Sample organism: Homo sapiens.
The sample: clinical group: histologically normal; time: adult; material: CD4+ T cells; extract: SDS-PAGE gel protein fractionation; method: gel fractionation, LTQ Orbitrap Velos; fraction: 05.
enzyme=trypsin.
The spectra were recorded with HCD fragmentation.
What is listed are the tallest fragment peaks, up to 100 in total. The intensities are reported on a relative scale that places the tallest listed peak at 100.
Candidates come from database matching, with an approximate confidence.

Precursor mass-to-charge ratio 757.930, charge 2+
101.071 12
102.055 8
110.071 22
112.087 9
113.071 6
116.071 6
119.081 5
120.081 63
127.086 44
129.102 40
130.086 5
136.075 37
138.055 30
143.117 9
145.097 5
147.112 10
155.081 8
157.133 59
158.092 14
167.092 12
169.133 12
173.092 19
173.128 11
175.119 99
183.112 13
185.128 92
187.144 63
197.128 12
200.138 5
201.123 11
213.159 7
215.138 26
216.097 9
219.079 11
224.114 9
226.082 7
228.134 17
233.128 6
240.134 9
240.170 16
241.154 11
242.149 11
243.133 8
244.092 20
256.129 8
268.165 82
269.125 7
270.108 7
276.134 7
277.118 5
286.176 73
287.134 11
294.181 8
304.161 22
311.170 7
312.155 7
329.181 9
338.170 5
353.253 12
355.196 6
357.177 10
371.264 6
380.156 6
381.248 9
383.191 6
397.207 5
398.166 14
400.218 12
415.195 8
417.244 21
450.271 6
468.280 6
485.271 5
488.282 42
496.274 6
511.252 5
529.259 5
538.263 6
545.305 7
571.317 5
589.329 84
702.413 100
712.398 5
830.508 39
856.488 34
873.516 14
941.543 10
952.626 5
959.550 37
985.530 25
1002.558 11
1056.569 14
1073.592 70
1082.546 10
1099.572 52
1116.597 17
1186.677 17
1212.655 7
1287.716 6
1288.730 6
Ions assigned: 175.119 is y1 +R; 304.161 is y2 +E; 417.244 is y3 +L; 488.282 is y4 +A; 589.329 is y5 +T; 702.413 is y6 +L; 830.508 is y7 +K; 959.550 is y8 +E; 1073.592 is y9 +N; 1186.677 is y10 +L; 1287.716 is y11 +T; 228.134 is b2 +[Carbamyl]-LA; 329.181 is b3 +T; 158.092 is y1-17; 287.134 is y2-17; 400.218 is y3-17; 571.317 is y5-18; 941.543 is y8-18; 1056.569 is y9-17; 311.170 is b3-18; 129.102 is a1; 200.138 is a2; 268.165 is internal ATL-18; 286.176 is internal ATL; 357.177 is internal LNE; 485.271 is internal LNEK; 102.055 is imm. E; 112.087 is imm. R-17; 1288.730 is y11 M+1
ID: [Carbamyl]-LATLNEKLTALER
Estimated probability: 98%
Molecular formula: C65H115N19O22; Backbone bonds with an ion: 11 of 12; Species: Homo sapiens; Measured neutral mass: 1513.845 Da; Order not fixed by the main ion series: L1-A2